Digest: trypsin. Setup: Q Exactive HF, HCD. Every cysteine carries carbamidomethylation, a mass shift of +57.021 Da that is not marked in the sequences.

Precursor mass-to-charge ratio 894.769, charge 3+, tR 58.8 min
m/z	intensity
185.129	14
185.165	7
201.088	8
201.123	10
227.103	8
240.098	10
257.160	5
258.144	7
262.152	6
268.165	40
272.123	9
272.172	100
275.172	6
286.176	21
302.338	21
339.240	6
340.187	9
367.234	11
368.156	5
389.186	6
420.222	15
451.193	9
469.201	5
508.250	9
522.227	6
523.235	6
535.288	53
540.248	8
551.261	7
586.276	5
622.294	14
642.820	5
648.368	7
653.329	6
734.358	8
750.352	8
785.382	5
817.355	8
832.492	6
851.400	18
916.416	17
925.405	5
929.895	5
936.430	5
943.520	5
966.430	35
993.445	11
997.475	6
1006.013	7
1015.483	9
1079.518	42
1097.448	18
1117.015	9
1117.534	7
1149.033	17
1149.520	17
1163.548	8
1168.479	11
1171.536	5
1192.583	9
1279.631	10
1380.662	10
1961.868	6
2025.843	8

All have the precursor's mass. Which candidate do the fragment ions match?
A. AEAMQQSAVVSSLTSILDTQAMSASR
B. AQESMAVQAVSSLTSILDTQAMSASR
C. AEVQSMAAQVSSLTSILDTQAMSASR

A = AEAMQQSAVVSSLTSILDTQAMSASR.

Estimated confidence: probable, 90%
Peak labels:
m/z 262.152: y2 +SR
m/z 420.222: y4 +SA
m/z 551.261: y5 +M
m/z 622.294: y6 +A
m/z 750.352: y7 +Q
m/z 851.400: y8 +T
m/z 966.430: y9 +D
m/z 1079.518: y10 +L
m/z 1192.583: y11 +I
m/z 1279.631: y12 +S
m/z 1380.662: y13 +T
m/z 201.088: b2 +AE
m/z 272.123: b3 +A
m/z 817.355: b8
m/z 916.416: b9 +V
m/z 1015.483: b10 +V
m/z 997.475: b10-H2O
m/z 1171.536: b12-H2O
m/z 258.144: internal-SAV
m/z 268.165: internal-VVS-H2O
m/z 286.176: internal-VVS